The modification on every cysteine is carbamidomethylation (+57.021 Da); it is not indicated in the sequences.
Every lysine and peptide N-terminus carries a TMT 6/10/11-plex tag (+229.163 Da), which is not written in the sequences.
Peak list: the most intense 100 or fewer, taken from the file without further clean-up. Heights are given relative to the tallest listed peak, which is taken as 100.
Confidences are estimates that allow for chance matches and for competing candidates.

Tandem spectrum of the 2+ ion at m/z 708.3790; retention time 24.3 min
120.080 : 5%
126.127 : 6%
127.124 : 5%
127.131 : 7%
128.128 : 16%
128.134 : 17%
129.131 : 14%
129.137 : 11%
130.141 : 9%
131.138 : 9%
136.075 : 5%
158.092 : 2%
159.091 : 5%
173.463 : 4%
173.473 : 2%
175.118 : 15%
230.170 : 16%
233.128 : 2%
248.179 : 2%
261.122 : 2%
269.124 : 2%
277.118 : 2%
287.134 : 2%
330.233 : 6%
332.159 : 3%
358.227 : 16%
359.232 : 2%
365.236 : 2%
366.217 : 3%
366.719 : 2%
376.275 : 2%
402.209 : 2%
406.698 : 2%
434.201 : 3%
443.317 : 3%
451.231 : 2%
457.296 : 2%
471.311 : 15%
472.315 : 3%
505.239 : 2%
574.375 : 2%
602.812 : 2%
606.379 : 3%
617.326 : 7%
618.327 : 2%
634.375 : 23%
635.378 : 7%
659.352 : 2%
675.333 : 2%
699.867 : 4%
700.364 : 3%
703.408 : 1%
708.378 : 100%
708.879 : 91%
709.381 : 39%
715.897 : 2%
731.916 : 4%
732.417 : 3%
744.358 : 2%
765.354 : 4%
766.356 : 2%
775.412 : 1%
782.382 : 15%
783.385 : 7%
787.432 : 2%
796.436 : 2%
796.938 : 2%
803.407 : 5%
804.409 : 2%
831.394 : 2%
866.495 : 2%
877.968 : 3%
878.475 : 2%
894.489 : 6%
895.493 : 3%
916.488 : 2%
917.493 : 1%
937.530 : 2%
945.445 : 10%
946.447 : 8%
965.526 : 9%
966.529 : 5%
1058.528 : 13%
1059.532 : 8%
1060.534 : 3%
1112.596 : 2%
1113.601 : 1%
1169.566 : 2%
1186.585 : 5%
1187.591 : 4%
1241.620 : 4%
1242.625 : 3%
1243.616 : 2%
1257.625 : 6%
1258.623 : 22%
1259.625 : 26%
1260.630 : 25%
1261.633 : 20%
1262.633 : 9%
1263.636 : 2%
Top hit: QLYPYAFER (99%)
Mods: only the fixed ones
Calculated monoisotopic mass: 1414.7448 Da
Error: -0.9 ppm
Organism: Chaetomium thermophilum
Residues whose order the peaks leave open: P4-Y5
Explained peaks:
- p 2+, 708.38
- p 2+ iso1, 708.88
- p 2+ iso2, 709.38
- b3, 634.38
- reporter ion, 128.13
- b1, 358.23
- reporter ion, 128.13
- tag ion, 230.17
- b2, 471.31
- y1, 175.12
- y6, 782.38
- reporter ion, 129.13
- y8, 1058.53
- reporter ion, 129.14
- y7, 945.45
- b6, 965.53
- reporter ion, 130.14
- reporter ion, 131.14
- y7 iso1, 946.45
- y8 iso1, 1059.53
- reporter ion, 127.13
- b3 iso1, 635.38
- y6 iso1, 783.39
- reporter ion, 126.13
- a1, 330.23
- b5, 894.49
- reporter ion, 127.12
- F immonium, 120.08
- Y immonium, 136.08
- b6 iso1, 966.53
- p-NH3 2+, 699.87
- y6-NH3, 765.35
- y3-NH3, 434.20
- y8 iso2, 1060.53
- a3, 606.38
- internal PYA, 332.16
- a2, 443.32
- p-NH3 2+ iso1, 700.36
- b5 iso1, 895.49
- b2 iso1, 472.32
- internal YP-CO, 233.13
- y2-NH3, 287.13
- b1 iso1, 359.23
- y3, 451.23
- internal YP, 261.12
- y1-NH3, 158.09
- y6-NH3 iso1, 766.36
- a5, 866.50
- b7, 1112.60
- internal FE, 277.12
- a6, 937.53
- y4-NH3, 505.24
- b7 iso1, 1113.60

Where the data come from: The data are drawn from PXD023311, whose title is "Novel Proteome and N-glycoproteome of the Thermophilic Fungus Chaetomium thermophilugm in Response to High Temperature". The sample was sourced from Thermochaetoides thermophila. Sample conditions: strain: CGMCC 3.17990; material: mycelium; medium: CCM medium; time: 3 days growth; temperature: 30, 50 and 55 °C mixed in one TMT set; fraction: 12. The proteins underwent trypsin digestion. Peptides were fragmented with HCD and the spectra were recorded on Q Exactive Plus.